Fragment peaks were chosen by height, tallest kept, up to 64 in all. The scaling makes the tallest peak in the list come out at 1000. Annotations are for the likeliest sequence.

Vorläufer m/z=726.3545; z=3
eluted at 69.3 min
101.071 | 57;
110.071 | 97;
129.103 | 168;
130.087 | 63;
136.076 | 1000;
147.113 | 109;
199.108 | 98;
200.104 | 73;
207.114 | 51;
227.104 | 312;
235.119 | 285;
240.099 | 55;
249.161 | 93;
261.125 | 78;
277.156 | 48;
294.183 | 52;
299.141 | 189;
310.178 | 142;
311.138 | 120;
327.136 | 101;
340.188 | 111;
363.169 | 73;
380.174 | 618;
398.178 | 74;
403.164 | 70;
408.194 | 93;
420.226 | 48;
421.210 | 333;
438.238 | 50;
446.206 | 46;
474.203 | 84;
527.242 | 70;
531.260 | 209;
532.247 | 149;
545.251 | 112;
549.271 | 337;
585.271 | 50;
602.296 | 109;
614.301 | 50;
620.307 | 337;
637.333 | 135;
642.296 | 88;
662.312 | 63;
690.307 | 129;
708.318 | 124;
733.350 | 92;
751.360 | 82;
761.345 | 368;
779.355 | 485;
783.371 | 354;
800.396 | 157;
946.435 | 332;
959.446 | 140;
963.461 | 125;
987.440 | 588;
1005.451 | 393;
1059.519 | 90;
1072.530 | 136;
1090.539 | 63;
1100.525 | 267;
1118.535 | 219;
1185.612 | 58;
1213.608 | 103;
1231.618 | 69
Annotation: none made
Match: none found

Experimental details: This one is from Zalophus californianus. Re-analysis of undepleted plasma from California sea lions with or without chronic domoic acid toxicosis, to find candidate protein markers of the disease. 31 plasma samples (14 with toxicosis, 17 without) were analysed in randomized order by label-free shotgun proteomics, with a pooled sample as technical replicate. Conditions of this sample: material: plasma, undepleted. The sample was digested using trypsin. Measured on Orbitrap Fusion Lumos.